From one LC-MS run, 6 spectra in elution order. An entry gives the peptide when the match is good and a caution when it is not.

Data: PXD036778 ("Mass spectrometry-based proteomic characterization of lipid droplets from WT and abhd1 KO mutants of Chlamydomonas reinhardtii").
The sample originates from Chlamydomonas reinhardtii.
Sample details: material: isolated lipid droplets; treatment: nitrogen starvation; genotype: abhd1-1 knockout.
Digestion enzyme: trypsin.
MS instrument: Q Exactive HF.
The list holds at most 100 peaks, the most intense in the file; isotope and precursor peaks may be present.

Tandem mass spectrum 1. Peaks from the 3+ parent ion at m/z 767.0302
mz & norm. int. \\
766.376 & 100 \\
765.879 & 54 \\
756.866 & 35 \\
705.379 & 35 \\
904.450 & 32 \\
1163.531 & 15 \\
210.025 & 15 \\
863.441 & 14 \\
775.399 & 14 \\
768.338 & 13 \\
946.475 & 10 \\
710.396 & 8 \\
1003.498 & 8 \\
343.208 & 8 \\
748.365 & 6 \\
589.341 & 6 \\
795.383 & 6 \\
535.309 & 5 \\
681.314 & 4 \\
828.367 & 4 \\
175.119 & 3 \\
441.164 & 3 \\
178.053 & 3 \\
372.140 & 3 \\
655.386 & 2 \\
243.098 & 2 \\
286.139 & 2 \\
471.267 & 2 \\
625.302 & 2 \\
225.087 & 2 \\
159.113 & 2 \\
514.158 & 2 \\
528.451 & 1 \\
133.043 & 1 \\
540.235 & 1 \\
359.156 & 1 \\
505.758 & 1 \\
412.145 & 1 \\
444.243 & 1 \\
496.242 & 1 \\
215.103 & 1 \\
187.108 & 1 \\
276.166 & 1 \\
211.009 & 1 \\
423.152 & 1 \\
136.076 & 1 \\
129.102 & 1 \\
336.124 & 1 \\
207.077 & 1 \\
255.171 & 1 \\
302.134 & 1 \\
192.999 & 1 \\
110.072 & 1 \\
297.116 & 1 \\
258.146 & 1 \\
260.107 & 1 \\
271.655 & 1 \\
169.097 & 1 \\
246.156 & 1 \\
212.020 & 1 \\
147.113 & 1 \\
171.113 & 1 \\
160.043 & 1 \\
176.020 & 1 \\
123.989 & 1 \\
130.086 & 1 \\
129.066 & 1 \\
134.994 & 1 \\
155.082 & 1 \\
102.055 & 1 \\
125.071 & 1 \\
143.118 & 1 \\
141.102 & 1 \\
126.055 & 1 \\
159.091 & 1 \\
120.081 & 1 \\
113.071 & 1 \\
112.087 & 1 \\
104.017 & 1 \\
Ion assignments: {"175.119": "y1 +R", "246.156": "y2 +A", "343.208": "y3 +P", "471.267": "y4 +Q", "705.379": "y6 +PH", "863.441": "y8 +SA", "187.108": "b2 +SV", "302.134": "b3 +D", "359.156": "b4 +G", "169.097": "b2-H2O", "159.113": "a2", "286.139": "internal-DGL", "102.055": "immonium E", "110.072": "immonium H", "112.087": "immonium R-NH3"}
Suggested sequence: SVDGLAGGASSSGELM[+15.9949]SAPHQPAR isolated at M+1
Conf.: 90%
Calculated mass: 2297.0706 Da
Share of listed intensity explained: 16%
Order taken from the database: S1-V2, L5-M16, S17-A18, P19-H20

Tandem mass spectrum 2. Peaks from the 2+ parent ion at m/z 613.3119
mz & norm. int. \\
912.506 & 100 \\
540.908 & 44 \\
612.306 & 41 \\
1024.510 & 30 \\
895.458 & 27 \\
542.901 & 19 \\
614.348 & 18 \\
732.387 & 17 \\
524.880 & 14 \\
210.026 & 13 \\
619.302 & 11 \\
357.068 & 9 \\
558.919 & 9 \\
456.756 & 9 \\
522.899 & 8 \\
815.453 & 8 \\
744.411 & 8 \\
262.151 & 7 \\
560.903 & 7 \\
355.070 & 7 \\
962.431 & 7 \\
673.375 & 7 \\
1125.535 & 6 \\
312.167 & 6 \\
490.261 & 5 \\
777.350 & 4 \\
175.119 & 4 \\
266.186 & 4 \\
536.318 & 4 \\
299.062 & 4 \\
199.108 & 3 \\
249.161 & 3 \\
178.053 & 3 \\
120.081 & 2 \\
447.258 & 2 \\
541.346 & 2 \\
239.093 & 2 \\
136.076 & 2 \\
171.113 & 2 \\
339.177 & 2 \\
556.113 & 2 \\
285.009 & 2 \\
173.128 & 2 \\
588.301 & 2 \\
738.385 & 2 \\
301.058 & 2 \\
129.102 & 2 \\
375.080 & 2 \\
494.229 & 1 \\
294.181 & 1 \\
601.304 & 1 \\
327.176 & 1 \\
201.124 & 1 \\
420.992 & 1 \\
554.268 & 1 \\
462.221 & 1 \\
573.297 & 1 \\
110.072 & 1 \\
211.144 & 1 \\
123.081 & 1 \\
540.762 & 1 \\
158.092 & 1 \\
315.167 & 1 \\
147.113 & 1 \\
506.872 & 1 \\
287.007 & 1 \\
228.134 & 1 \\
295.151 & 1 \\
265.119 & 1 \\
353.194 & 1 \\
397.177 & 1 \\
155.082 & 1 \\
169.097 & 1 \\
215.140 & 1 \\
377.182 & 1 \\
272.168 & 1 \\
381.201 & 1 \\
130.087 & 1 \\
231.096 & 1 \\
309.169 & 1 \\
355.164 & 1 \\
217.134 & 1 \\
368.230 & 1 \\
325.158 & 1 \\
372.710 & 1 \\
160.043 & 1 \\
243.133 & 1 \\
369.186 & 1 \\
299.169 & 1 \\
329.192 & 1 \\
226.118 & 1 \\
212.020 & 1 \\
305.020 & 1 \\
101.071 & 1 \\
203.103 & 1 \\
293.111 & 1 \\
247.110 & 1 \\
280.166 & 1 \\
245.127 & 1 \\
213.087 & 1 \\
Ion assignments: {"175.119": "y1 +R", "262.151": "y2 +S", "377.182": "y3 +D", "490.261": "y4 +L", "619.302": "y5 +E", "732.387": "y6 +L", "895.458": "y7 +Y", "1024.510": "y8 +E", "1125.535": "y9 +T", "201.124": "b2 +VT", "158.092": "y1-NH3", "245.127": "y2-NH3", "601.304": "y5-H2O", "554.268": "y9-H2O++", "588.301": "b5-H2O", "173.128": "a2", "136.076": "immonium Y"}
Suggested sequence: VTEYLELDSR isolated at M+1
Conf.: 99%
Calculated mass: 1223.6034 Da
Share of listed intensity explained: 22%
Order taken from the database: none

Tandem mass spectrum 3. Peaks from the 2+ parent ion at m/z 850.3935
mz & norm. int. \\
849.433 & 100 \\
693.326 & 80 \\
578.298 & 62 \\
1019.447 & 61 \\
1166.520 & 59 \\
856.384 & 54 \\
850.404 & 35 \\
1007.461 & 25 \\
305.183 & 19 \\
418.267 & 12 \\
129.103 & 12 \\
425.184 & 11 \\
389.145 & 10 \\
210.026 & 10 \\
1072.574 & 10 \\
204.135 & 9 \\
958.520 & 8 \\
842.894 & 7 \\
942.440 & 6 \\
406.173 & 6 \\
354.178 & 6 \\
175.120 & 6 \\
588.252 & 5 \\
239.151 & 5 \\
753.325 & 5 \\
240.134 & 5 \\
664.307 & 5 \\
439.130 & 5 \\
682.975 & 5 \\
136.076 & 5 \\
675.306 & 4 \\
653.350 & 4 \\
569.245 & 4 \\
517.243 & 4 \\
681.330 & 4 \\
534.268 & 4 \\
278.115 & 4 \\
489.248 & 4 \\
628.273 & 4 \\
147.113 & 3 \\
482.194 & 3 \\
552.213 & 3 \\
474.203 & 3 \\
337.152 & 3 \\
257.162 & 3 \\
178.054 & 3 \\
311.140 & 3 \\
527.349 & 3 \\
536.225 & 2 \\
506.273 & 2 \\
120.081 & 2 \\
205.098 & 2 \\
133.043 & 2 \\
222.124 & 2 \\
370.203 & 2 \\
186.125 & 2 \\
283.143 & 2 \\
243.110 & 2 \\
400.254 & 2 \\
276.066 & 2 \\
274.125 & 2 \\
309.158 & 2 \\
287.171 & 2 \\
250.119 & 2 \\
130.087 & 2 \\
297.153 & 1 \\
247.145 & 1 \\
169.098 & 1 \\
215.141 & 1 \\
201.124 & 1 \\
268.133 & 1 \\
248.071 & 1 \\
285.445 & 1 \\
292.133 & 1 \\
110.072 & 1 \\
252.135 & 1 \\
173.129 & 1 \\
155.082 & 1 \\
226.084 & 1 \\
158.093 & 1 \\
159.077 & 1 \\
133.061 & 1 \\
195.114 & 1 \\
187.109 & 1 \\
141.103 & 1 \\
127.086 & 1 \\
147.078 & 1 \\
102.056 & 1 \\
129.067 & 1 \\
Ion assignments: {"147.113": "y1 +K", "204.135": "y2 +G", "305.183": "y3 +T", "418.267": "y4 +L", "578.298": "y5 +C[+57.0215]", "693.326": "y6 +N[+0.9840]", "856.384": "y7 +Y", "1019.447": "y8 +Y", "1166.520": "y9 +F", "257.162": "b2 +KQ", "534.268": "b4 +NY", "681.330": "b5 +F", "1007.461": "b7 +YY", "129.103": "y1-H2O", "130.087": "y1-NH3", "186.125": "y2-H2O", "187.109": "y2-NH3", "287.171": "y3-H2O", "400.254": "y4-H2O", "675.306": "y6-H2O", "239.151": "b2-H2O", "240.134": "b2-NH3", "354.178": "b3-NH3", "517.243": "b4-NH3", "664.307": "b5-NH3", "506.273": "a4", "159.077": "internal-TG", "215.141": "internal-LT", "243.110": "internal-QN", "248.071": "internal-N[+0.9840]C[+57.0215]-CO", "250.119": "internal-NY-CO", "274.125": "internal-C[+57.0215]L", "276.066": "internal-N[+0.9840]C[+57.0215]", "278.115": "internal-NY", "283.143": "internal-YF-CO", "311.140": "internal-YF", "406.173": "internal-QNY", "425.184": "internal-NYF", "439.130": "internal-YN[+0.9840]C[+57.0215]", "474.203": "internal-YFY", "552.213": "internal-YN[+0.9840]C[+57.0215]L", "120.081": "immonium F", "133.043": "immonium C(cam)", "136.076": "immonium Y"}
Suggested sequence: KQNYFYYN[+0.9840]C[+57.0215]LTGK
Conf.: 99%
Calculated mass: 1698.7712 Da
Share of listed intensity explained: 66%
Order taken from the database: K1-Q2, N3-Y4

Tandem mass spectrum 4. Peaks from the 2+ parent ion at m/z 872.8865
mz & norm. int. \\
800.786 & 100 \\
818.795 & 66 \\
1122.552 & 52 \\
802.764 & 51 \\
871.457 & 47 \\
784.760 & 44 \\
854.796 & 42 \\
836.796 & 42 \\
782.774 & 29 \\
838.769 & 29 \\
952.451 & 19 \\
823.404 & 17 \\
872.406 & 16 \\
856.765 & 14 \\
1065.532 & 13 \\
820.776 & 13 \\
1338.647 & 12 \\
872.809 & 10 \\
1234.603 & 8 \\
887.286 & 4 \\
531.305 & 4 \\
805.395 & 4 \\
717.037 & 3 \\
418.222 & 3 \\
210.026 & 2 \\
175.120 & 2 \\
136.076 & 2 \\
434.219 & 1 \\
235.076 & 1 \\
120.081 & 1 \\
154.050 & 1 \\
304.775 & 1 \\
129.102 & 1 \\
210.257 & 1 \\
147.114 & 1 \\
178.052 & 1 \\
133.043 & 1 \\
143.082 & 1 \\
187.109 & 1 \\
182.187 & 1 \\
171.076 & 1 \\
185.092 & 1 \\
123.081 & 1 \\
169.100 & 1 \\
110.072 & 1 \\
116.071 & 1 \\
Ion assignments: {"175.120": "y1 +R", "418.222": "y3 +GW", "531.305": "y4 +L", "823.404": "y6 +YE", "952.451": "y7 +E", "1065.532": "y8 +L", "1122.552": "y9 +G", "235.076": "b2 +SM[+15.9949]", "805.395": "y6-H2O", "171.076": "b2-CH4SO", "136.076": "immonium Y"}
Suggested sequence: SM[+15.9949]DGSQGLEYELGWR isolated at M+1
Conf.: 98%
Calculated mass: 1742.7570 Da
Share of listed intensity explained: 18%
Order taken from the database: S1-M2, D3-Q6, Y10-E11, G13-W14

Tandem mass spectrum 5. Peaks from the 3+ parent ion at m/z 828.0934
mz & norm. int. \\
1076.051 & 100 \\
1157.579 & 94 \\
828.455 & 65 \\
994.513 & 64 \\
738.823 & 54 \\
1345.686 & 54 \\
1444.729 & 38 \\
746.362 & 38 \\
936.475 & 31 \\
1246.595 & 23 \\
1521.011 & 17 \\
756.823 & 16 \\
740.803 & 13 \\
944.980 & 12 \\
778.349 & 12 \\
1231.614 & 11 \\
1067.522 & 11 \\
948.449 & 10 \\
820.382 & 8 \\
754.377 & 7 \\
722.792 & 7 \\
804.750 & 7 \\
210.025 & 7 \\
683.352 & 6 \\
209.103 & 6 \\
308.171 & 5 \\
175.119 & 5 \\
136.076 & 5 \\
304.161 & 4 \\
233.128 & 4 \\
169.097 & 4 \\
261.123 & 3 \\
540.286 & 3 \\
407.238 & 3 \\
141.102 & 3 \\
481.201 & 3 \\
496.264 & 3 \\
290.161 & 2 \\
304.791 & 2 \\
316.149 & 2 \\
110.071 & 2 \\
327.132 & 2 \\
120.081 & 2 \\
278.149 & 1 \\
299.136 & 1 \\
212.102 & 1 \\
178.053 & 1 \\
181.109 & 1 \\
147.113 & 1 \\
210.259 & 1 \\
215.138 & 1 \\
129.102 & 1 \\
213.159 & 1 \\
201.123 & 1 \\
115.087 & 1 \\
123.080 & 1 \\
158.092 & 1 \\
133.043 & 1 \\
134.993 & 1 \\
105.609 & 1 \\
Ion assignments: {"175.119": "y1 +R", "304.161": "y2 +E", "683.352": "y5 +LHE", "754.377": "y6 +A", "948.449": "y8 +GH", "1231.614": "y11 +PSV", "944.980": "y16++", "994.513": "y17++ +V", "1076.051": "y18++ +Y", "1157.579": "y19++ +Y", "169.097": "b2 +AP", "158.092": "y1-NH3", "936.475": "y16-NH3++", "1067.522": "y18-NH3++", "141.102": "a2", "181.109": "internal-HA-CO", "209.103": "internal-HA", "233.128": "internal-PY-CO", "261.123": "internal-PY", "299.136": "internal-YY-CO", "327.132": "internal-YY", "110.071": "immonium H", "136.076": "immonium Y"}
Suggested sequence: APYYVW[+31.9898]IGRLPSVGHALHEER
Conf.: 80%

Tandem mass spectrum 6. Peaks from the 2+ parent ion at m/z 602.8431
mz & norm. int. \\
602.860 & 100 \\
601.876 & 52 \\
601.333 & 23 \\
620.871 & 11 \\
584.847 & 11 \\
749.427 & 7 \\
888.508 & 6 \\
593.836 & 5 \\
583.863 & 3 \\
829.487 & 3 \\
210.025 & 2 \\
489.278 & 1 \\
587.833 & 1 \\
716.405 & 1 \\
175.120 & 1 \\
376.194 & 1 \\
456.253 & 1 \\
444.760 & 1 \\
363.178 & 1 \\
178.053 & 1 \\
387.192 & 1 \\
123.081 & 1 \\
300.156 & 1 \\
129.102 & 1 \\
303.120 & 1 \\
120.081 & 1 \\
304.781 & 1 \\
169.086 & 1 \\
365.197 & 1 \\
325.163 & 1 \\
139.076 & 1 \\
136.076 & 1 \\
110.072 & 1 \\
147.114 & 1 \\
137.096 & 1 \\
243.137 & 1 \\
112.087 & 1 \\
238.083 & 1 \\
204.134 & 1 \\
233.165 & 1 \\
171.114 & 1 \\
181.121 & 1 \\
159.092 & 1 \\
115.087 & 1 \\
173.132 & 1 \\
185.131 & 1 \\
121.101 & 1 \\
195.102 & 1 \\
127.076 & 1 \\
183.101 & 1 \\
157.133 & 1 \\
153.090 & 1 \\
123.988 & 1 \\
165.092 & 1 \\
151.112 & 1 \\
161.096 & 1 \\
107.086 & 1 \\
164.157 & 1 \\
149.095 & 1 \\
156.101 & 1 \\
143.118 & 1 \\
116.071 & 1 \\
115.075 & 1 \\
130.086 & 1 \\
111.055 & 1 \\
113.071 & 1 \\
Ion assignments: {"175.120": "y1 +R", "376.194": "y3 +SN", "489.278": "y4 +L", "749.427": "y6 +FL", "300.156": "b3 +[+27.9949]-TGI", "456.253": "b4 +R", "716.405": "b6 +FL", "829.487": "b7 +L", "888.508": "y7-NH3", "444.760": "y7-NH3++", "593.836": "precursor-H2O++", "143.118": "internal-GI-CO", "171.114": "internal-GI", "112.087": "immonium R-NH3", "120.081": "immonium F"}
Suggested sequence: [+27.9949]-TGIRFLLSNR
Conf.: 85%
Calculated mass: 1203.6724 Da
Share of listed intensity explained: 12%
Order taken from the database: T1-I3, F5-L6, S8-N9